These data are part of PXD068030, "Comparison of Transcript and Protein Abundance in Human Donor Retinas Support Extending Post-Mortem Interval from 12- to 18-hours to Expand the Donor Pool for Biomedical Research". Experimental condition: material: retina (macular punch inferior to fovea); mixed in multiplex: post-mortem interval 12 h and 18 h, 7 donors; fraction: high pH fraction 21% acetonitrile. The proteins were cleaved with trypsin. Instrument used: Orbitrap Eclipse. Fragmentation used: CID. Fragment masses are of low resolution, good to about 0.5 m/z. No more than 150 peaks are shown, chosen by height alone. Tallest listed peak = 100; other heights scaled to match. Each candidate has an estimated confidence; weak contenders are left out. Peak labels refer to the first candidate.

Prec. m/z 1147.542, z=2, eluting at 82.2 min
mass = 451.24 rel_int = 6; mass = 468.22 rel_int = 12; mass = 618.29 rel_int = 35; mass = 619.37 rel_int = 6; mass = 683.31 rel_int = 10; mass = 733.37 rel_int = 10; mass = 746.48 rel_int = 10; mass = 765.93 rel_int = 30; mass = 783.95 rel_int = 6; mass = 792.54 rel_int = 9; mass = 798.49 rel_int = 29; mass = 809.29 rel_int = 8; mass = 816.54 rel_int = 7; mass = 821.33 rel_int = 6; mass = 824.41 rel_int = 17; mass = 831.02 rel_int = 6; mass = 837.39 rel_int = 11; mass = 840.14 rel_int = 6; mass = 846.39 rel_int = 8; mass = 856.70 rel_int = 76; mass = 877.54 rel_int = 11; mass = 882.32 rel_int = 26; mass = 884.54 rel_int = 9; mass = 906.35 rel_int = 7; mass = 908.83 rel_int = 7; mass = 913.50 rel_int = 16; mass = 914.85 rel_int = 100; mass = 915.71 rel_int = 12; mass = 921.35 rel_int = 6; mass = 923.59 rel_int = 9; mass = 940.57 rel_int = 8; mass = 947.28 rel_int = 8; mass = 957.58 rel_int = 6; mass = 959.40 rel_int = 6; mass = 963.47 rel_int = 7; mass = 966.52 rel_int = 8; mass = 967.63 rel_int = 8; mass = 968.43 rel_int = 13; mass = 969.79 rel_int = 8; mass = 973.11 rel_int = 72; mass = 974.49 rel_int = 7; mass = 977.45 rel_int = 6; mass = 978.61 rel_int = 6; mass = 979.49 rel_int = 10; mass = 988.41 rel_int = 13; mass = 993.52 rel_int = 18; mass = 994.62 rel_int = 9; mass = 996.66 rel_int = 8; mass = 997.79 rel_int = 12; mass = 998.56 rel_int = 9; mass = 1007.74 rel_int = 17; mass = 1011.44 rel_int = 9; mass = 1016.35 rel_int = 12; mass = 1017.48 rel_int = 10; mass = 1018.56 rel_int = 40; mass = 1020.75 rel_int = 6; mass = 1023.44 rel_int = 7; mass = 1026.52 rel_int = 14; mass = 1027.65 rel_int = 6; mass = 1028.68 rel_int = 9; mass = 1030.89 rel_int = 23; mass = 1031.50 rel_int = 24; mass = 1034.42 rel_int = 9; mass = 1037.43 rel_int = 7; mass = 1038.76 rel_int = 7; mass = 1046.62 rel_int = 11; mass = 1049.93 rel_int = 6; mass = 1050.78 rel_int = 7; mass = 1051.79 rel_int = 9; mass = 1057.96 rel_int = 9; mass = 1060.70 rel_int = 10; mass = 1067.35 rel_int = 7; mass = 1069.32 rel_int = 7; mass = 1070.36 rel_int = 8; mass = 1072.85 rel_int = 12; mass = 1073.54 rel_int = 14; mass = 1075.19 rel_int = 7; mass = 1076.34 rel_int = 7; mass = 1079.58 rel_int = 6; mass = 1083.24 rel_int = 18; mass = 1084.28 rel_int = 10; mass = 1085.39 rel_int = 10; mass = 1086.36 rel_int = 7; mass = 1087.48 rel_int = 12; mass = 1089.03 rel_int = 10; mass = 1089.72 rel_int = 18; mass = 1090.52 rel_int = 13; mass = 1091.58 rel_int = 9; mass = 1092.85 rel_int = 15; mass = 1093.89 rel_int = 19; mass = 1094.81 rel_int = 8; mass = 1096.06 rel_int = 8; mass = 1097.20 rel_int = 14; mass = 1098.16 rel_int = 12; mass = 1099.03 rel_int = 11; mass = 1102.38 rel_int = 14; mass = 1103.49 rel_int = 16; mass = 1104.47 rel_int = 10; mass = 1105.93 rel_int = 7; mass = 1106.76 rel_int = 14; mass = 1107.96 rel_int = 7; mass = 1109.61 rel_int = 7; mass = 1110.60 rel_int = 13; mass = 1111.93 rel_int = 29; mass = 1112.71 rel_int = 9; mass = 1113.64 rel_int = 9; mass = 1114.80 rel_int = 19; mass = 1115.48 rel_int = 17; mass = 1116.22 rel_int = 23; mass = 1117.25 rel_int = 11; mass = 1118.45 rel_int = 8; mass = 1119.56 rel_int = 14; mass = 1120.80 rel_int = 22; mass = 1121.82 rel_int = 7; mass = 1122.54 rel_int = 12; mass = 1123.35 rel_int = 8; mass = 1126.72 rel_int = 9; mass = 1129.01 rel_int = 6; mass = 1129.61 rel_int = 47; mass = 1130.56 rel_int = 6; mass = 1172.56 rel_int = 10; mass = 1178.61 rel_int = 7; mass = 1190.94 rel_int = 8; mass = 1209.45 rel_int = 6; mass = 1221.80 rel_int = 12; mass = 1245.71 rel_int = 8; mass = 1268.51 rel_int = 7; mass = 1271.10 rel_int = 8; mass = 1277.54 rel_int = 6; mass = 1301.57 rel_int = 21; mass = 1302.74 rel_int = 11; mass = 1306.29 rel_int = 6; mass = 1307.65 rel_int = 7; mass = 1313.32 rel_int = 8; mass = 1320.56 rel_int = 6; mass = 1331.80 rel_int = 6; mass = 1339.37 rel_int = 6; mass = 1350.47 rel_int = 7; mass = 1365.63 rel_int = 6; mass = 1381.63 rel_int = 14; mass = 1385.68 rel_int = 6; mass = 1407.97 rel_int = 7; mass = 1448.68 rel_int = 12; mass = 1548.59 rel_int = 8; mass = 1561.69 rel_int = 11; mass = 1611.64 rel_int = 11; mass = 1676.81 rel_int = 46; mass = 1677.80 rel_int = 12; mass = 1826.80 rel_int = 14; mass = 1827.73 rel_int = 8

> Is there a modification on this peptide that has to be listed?
Modified: yes (a TMTpro tag on the N-terminus and carbamidomethylation on C6).

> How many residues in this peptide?
The peptide has 16 residues.

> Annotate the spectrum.
y5	618.29
y6	733.37
y7	846.39
y8	993.52
y9	1122.54
y11	1381.63
y13	1611.64
y15	1826.80
b1	468.22
b3	683.31
b5	913.50
b6	1073.54
b7	1172.56
b8	1301.57
b9	1448.68
b10	1561.69
b11	1676.81
y5 isotope	619.37
y8 isotope	994.62
y9 isotope	1123.35
b8 isotope	1302.74
b11 isotope	1677.80
y15 isotope	1827.73

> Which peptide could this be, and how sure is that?
[TMTpro]-YSQTEC[Carbamidomethyl]VEFLDWADAR
Chance of being right: 99%

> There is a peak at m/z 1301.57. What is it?
The peak at m/z 1301.57 is b8: the first 8 residues (YSQTECVE), charge 1+.

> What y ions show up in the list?
y5, y6, y7, y8, y9, y11, y13 and y15.

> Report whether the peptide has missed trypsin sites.
No site was missed.

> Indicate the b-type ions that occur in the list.
b1, b3, b5, b6, b7, b8, b9, b10 and b11.